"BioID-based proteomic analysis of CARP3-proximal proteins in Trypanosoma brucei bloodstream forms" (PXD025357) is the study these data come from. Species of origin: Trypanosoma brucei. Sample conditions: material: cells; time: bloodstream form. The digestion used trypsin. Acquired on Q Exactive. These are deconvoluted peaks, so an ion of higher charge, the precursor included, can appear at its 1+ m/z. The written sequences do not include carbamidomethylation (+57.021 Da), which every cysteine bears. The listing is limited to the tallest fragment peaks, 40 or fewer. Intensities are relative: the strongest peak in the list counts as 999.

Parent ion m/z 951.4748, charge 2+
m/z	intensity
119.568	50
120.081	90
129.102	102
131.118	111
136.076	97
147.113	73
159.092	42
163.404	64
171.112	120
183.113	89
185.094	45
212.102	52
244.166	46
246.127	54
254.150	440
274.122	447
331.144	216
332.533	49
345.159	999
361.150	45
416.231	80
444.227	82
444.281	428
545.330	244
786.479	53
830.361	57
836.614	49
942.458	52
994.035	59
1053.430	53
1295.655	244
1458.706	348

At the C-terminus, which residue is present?
Lysine (K)

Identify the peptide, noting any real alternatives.
LCAVYGGTYMLQTPVTK
Confidence: 0.99

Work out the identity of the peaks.
y1-18 129.102, imm. Y 136.076, y1 147.113, int(AV) 171.112, a2 246.127, b2 274.122, int(CAV) 331.144, b3 345.159, a4 416.231, b4 444.227, y4 444.281, y5 545.330, y7 786.479, y12 1295.655

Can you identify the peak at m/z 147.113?
The ion y1 accounts for m/z 147.113: the last residue (K), charge 1+.

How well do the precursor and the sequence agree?
The deviation from the calculated m/z of 951.4786 is -4.0 ppm.

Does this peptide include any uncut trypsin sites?
No missed sites.